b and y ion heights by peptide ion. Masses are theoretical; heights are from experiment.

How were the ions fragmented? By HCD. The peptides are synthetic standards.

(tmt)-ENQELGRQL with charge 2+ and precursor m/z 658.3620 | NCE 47
132.102 14 y1
260.160 11 y2
359.213 63 b1
416.262 5 y3
473.256 57 b2
528.785 10 b7++
586.367 25 y5
592.815 3 b8++
601.314 77 b3
715.410 6 y6
730.357 100 b4
843.441 21 b5
900.462 17 b6
957.511 11 y8

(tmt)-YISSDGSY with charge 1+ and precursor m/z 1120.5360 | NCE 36
182.081 2 y1
269.113 1 y2
393.234 100 b1
506.318 32 b2
593.350 17 b3
680.382 6 b4
795.409 29 b5
852.430 6 b6
939.462 3 b7

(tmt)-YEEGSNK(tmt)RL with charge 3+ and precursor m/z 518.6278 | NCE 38
132.102 11 y1
323.234 7 y3++
393.234 24 b1
423.772 7 y5++
452.282 100 y6++
516.804 52 y7++
522.276 72 b2
581.325 30 y8++
633.840 50 b7++
651.319 66 b3
708.340 33 b4
795.372 18 b5
909.415 7 b6

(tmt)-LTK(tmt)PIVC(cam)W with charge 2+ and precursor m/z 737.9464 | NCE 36
205.097 4 y1
343.254 21 b1
365.128 28 y2
444.302 17 b2
449.810 9 b4++
464.196 2 y3
506.352 100 b5++
555.886 72 b6++
635.901 47 b7++
674.333 18 y5
801.560 27 b3
898.613 5 b4
1011.697 20 b5
1031.591 10 y6
1110.765 13 b6
1132.639 20 y7

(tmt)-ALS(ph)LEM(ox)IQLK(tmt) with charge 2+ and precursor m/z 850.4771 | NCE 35
301.207 90 b1
376.276 100 y1
414.291 69 b2
489.360 56 y2
617.418 53 y3
730.502 28 y4
823.416 11 b5
877.538 8 y5
1006.580 4 y6
1119.665 7 y7

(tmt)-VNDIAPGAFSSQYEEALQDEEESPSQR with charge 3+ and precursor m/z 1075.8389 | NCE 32
175.119 7 y1
303.178 3 y2
329.239 2 b1
390.210 1 y3
443.282 2 b2
487.262 46 y4
558.308 21 b3
574.294 33 y5
671.393 26 b4
703.337 12 y6
742.430 100 b5
832.380 10 y7
896.504 4 b7
961.422 12 y8
967.541 17 b8
1114.609 11 b9
1201.641 5 b10
1204.508 13 y10
1288.673 3 b11
1317.592 9 y11
1388.629 6 y12
1416.732 5 b12
1517.671 1 y13
1646.714 2 y14

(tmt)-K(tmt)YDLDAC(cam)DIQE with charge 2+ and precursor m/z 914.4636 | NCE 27
276.119 8 y2
389.203 2 y3
547.318 24 b5++
582.837 4 b6++
587.428 3 b1
662.852 6 b7++
720.366 100 b8++
735.298 1 y6
750.491 1 b2
776.908 39 b9++
840.937 39 b10++
865.518 7 b3
978.602 2 b4
1093.629 6 b5
1164.667 3 b6
1324.697 1 b7
1439.724 8 b8
1552.808 4 b9

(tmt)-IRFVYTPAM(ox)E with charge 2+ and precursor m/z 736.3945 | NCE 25
148.060 2 y1
295.096 37 y2
343.254 3 b1
366.133 4 y3
454.781 3 b5++
463.186 83 y4
499.355 4 b2
505.305 12 b6++
553.832 4 b7++
564.233 17 y5
589.350 31 b8++
646.424 2 b3
662.868 100 b9++
745.492 9 b4
908.556 12 b5
1009.603 39 b6
1177.693 12 b8

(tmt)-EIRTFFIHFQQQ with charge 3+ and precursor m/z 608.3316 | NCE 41
147.076 21 y1
275.135 2 y2
314.703 6 b3++
359.213 12 b1
438.761 12 b5++
472.297 4 b2
512.295 80 b6++
568.837 100 b7++
637.366 89 b8++
710.901 9 b9++
774.930 4 b10++
876.514 3 b5
1023.582 17 b6
1136.667 18 b7
1273.725 2 b8

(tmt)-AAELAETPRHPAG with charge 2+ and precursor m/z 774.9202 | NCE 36
244.129 41 y3
301.207 58 b1
372.244 35 b2
381.188 26 y4
501.287 86 b3
584.830 100 b9++
614.371 37 b4
634.342 95 y6
653.359 35 b10++
701.886 23 b11++
735.390 53 y7
814.451 62 b6
915.498 53 b7
1048.553 46 y10
1177.596 23 y11
1248.633 42 y12